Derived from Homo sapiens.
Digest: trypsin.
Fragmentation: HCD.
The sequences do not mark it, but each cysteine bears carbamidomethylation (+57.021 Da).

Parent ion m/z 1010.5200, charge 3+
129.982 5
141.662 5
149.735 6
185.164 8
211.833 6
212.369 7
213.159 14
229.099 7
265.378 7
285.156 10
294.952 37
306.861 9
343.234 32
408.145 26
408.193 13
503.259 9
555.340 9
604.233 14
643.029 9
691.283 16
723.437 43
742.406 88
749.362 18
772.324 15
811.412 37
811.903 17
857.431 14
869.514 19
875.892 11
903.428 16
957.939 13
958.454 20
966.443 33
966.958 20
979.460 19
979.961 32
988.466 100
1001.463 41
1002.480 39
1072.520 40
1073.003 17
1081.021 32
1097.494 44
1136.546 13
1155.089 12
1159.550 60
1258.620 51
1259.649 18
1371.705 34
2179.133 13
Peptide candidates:
* VIIQTSVQPGSSGM[Oxidation]ASVIVSNTDPQSSPVK: fairly high
Mods: oxidation on M14
Elemental formula: C128H217N35O47S
Calculated mass: 3028.5387 Da
Precursor mass error: -0.2 ppm
Matched intensity: 38%
Taxon: Homo sapiens
Order not fixed by the main ion series: V1-I2, I3-Q8, P9-V17, N21-T22, P24-S27, P28-K30
Annotated peaks: {"a2": 185.164, "b2": 213.159, "y3": 343.234, "b7-H2O": 723.437, "y7": 742.406, "y8": 857.431, "b8": 869.514, "y10": 1072.520, "y22++": 1081.021, "y23-NH3++": 1136.546, "y11": 1159.550, "y12": 1258.620, "y13": 1371.705}